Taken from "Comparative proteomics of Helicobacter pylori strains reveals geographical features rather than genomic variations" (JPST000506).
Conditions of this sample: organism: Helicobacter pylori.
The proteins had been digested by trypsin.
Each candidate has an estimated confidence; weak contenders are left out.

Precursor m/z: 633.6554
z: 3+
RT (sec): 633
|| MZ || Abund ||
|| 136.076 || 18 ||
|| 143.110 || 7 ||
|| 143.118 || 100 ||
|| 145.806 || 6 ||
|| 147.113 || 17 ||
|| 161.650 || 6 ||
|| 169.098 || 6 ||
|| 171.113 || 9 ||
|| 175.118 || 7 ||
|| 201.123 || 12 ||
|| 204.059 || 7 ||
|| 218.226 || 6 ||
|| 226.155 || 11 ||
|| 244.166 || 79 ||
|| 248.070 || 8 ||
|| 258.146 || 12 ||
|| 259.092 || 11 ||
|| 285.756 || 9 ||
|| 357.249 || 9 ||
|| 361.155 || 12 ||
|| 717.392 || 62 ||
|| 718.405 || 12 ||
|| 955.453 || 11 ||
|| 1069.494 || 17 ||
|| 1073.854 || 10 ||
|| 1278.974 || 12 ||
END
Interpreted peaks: a1 (143.118), y1 (147.113), b1 (171.113), internal SI (201.123), y2-H2O (226.155), y2 (244.166), internal SC[Carbamidomethyl] (248.070), b2 (258.146), internal EE (259.092), y3 (357.249), internal ISC[Carbamidomethyl] (361.155), y6 (717.392), y6 13C (718.405)
ID: [Carbamidomethyl]-ISIHSTEEDISC[Carbamidomethyl]ILPK (0.35)
Neutral mass: 1897.944 Da